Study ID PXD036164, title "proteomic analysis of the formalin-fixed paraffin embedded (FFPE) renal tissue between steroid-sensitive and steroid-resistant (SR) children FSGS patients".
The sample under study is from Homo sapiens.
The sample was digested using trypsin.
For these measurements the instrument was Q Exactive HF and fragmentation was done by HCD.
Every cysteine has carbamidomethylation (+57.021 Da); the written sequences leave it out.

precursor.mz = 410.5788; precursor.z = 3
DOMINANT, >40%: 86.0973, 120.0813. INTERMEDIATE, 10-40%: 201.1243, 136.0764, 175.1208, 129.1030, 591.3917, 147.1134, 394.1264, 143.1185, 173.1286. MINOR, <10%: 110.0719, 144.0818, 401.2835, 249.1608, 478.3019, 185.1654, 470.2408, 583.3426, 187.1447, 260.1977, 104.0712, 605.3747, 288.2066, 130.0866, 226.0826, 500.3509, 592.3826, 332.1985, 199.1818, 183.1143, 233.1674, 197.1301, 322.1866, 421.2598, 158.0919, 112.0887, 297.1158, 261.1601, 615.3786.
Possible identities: {"VLSTDVDVILR": "very strong, 99%"}
Modified residues: none; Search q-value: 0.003; Species: Homo sapiens; Measured neutral mass: 1228.715 Da
Peak identities:
86.0973,Imm-L/I
158.0919,y1-NH3
175.1208,y1
185.1654,a2
288.2066,y2
401.2835,y3
500.3509,y4
615.3786,y5